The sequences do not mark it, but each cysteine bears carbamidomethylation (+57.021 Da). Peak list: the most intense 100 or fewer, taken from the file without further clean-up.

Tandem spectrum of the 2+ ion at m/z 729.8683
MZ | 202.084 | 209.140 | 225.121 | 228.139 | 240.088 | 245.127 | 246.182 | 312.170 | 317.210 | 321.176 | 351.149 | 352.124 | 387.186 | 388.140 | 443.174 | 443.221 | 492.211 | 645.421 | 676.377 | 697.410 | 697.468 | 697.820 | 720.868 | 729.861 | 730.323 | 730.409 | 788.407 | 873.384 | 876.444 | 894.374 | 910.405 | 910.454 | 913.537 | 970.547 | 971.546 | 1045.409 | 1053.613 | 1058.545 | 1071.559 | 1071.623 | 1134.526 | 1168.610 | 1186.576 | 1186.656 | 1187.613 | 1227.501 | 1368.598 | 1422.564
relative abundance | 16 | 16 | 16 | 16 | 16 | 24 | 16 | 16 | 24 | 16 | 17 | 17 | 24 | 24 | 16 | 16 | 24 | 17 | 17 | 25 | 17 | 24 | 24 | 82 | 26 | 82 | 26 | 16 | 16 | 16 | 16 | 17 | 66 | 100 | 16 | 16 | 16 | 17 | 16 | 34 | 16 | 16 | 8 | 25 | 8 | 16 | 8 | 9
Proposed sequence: GSGADTGDTPAVLAVK, fairly confident, 90%
Modified residues: none; Calculated monoisotopic mass: 1457.7362 Da; Precursor mass error: -9.7 ppm; Measured neutral mass: 1457.722 Da
Ion assignments: {"246.182": "y2", "697.468": "y7", "913.537": "y9", "970.547": "y10", "1071.623": "y11", "1186.656": "y12", "202.084": "b3", "388.140": "b5", "1053.613": "y11-H2O", "1168.610": "y12-H2O", "720.868": "precursor-H2O 2+", "971.546": "y10 13C"}

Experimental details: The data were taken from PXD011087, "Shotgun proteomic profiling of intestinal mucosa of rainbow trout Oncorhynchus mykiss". Organism of origin: Oncorhynchus mykiss. Sample conditions: material: posterior intestinal mucosa; treatment: mock exposure (sterile tryptic soya broth); time: 3 days post exposure; extract: FASP tryptic digest. The proteins underwent trypsin digestion. Source instrument: TripleTOF 5600.